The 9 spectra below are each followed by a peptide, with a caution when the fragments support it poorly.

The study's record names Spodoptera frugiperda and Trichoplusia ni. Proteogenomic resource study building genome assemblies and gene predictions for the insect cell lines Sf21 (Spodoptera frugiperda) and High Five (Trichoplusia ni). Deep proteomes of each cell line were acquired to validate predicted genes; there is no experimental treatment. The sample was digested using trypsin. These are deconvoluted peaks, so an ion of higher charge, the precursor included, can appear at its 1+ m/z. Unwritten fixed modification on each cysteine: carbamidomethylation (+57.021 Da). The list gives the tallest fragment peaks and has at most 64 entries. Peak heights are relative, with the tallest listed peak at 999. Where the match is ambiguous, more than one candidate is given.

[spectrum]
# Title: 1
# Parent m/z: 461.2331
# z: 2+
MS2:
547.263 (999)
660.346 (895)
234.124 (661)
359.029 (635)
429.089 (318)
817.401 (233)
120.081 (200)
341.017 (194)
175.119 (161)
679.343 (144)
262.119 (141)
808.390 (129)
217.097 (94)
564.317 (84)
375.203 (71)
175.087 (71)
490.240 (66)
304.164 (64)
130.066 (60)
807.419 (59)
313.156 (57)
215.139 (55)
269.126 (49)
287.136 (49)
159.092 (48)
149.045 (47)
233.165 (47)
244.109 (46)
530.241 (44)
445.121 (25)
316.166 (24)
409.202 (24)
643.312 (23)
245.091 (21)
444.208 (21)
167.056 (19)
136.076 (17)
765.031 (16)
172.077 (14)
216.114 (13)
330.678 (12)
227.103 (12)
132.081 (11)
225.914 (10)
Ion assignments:
547.263 → y4
660.346 → y5
234.124 → a2
120.081 → immonium F
175.119 → y1
262.119 → b2
375.203 → b3
490.240 → y3
304.164 → y2
807.419 → y6
287.136 → y2-NH3
159.092 → immonium W
244.109 → b2-H2O
530.241 → y4-NH3
245.091 → b2-NH3
330.678 → y5²⁺
Potential peptides: {"NFIGWER": 0.50, "NFLGWER": 0.50}
Mass alone cannot separate the I and L versions.

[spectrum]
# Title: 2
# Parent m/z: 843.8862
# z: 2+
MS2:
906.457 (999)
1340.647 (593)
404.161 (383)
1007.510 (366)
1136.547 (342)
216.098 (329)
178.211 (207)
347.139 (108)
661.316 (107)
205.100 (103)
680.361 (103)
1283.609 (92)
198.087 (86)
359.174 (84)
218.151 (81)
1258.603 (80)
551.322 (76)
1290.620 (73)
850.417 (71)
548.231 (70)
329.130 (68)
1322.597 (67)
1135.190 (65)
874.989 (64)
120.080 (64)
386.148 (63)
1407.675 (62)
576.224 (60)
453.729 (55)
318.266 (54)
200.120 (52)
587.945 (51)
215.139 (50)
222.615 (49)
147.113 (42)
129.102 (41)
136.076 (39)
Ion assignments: none made
Potential peptides: not identified

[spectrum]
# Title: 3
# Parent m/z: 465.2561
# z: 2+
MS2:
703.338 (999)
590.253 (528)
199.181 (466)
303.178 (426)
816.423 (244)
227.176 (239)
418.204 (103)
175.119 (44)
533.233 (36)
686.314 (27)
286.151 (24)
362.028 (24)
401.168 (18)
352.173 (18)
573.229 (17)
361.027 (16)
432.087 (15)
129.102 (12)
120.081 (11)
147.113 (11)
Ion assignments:
703.338 → y6
590.253 → y5
199.181 → a2
303.178 → y2
816.423 → y7
227.176 → b2
418.204 → y3
175.119 → y1
533.233 → y4
686.314 → y6-NH3
286.151 → y2-NH3
401.168 → int. IGDD
352.173 → y6²⁺
573.229 → y5-NH3
Potential peptides: {"ILIGDDQR": 0.99}
Modified residues: none; Explained intensity: 97%; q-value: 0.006; Protein: Glucosylceramidase (LOC113503017, A0A7E5WJU5)

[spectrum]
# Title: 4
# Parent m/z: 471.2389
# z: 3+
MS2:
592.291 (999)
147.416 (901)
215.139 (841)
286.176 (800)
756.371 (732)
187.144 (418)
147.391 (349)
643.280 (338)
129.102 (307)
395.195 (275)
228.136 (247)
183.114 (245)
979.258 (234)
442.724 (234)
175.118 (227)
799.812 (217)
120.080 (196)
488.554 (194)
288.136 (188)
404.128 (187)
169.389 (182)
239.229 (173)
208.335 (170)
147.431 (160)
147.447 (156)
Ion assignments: none made
Potential peptides: no reliable match

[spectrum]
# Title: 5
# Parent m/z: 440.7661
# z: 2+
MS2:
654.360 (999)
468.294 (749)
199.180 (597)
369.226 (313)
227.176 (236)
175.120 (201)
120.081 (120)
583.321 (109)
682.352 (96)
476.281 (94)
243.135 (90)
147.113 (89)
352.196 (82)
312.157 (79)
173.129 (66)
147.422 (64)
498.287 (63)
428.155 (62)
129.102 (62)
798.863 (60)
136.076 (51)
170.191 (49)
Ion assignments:
654.360 → y6
468.294 → y4
199.180 → a2
369.226 → y3
227.176 → b2
175.120 → y1
583.321 → y5
352.196 → y3-NH3
312.157 → int. DVP
Potential peptides: {"LIADVPPR": 0.90}
Modified residues: none; Explained intensity: 78%; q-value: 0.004; Protein: NADH dehydrogenase [ubiquinone] iron-sulfur protein 6, mitochondrial (LOC113501568, A0A7E5WD28)

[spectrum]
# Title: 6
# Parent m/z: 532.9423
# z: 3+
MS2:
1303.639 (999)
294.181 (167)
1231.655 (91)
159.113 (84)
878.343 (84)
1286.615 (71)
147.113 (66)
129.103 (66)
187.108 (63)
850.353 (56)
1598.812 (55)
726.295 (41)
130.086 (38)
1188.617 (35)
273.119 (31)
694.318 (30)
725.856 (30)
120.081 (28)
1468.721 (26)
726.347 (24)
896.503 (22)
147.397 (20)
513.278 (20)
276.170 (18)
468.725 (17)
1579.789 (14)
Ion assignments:
1303.639 → b10
294.181 → y2
1286.615 → b10-NH3
147.113 → y1
129.103 → y1-H2O
130.086 → y1-NH3
1188.617 → b9
725.856 → b11²⁺
120.081 → immonium F
896.503 → b7
513.278 → b4
276.170 → y2-H2O
Potential peptides: {"REQVLNRYEDFK": 0.90}
Modified residues: none; Explained intensity: 71%; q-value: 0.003

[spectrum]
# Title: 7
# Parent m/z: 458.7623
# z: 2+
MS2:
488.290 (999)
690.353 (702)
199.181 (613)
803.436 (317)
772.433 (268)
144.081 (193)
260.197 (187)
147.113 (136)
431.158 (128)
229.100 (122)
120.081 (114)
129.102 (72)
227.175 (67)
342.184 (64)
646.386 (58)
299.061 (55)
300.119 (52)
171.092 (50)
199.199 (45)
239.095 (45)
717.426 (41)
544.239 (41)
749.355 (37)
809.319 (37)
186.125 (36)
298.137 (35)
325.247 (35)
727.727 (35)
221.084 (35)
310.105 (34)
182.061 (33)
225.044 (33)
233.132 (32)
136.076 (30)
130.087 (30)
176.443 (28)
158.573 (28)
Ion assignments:
488.290 → y4
690.353 → y6
199.181 → a2
803.436 → y7
260.197 → y2
147.113 → y1
431.158 → int. SDPM
229.100 → int. PM
129.102 → y1-H2O
227.175 → b2
342.184 → int. PML
300.119 → int. SDP
130.087 → y1-NH3
Potential peptides: {"LLSDPMLK": 0.80, "anything else": 0.20}

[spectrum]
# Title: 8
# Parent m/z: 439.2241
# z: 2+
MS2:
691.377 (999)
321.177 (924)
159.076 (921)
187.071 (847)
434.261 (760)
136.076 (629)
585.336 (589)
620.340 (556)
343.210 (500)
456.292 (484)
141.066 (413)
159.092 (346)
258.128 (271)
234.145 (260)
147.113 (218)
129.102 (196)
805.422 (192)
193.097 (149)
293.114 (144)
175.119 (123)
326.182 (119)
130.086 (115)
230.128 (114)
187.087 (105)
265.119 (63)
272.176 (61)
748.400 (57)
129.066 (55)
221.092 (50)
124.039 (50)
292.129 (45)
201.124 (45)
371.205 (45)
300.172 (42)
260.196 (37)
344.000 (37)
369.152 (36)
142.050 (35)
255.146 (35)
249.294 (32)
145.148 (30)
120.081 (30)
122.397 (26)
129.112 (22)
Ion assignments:
691.377 → y6
321.177 → y3
159.076 → a2
187.071 → b2
434.261 → y4
620.340 → y5
159.092 → immonium W
234.145 → y2
147.113 → y1
129.102 → y1-H2O
130.086 → y1-NH3
272.176 → int. WI-CO
201.124 → int. IS
371.205 → int. AWI
300.172 → int. WI
Potential peptides: {"GEAWISSK": 0.98}
Modified residues: none; Explained intensity: 59%; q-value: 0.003; Protein: Proteasomal ATPase-associated factor 1 (LOC113501680, A0A7E5WDC5)

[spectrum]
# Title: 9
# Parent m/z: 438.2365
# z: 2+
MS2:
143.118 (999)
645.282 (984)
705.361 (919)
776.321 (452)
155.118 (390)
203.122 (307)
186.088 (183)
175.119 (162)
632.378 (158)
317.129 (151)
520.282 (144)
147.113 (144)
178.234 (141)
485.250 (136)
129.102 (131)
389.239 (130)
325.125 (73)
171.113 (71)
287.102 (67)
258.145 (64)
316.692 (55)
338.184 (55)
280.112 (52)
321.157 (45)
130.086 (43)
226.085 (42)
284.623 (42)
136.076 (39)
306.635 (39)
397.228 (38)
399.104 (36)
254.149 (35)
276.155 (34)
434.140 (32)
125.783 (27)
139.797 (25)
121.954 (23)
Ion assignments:
143.118 → a2
705.361 → y6
186.088 → int. GQ
317.129 → int. GQM
520.282 → y4
147.113 → y1
129.102 → y1-H2O
389.239 → y3
171.113 → b2
258.145 → y2-H2O
338.184 → b4-H2O
130.086 → y1-NH3
276.155 → y2
Potential peptides: {"GIGQMLEK": 0.85, "anything else": 0.15}
Modified residues: none; Explained intensity: 47%; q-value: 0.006